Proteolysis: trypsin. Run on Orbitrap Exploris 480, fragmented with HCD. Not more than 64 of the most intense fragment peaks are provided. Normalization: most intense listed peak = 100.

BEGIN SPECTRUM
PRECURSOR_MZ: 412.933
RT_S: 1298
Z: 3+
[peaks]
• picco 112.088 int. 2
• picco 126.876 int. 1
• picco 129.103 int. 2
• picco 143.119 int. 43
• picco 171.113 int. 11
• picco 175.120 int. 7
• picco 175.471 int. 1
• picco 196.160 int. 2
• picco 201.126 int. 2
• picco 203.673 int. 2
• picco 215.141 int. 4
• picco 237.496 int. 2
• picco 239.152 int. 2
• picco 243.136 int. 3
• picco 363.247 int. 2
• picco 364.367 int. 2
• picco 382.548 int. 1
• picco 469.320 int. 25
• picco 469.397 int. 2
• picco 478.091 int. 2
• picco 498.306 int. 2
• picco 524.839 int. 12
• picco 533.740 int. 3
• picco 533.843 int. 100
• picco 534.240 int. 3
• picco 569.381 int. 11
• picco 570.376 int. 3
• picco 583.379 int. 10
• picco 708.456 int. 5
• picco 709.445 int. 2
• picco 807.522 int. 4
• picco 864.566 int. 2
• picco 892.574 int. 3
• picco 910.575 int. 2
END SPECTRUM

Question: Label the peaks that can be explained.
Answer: 175.120 y(1) | 569.381 y(5) | 363.247 y(6)++ | 469.320 y(8)++ | 533.843 y(9)++ | 583.379 y(10)++ | 171.113 b(2) | 708.456 y(6)-NH3 | 807.522 y(7)-NH3 | 524.839 y(9)-H2O++ | 143.119 a(2) | 215.141 int EI-CO | 243.136 int EI | 498.306 int EIVR | 112.088 R-NH3 immonium

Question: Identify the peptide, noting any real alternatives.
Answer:
1. AVEIVRPLLAR (confidence 0.99)

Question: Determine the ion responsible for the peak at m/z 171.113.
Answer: The m/z 171.113 peak is b(2), meaning the first 2 residues (AV), charge 1+.

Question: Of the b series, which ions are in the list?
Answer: b2.

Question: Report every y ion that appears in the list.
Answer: y1, y5, y6, y8, y9 and y10.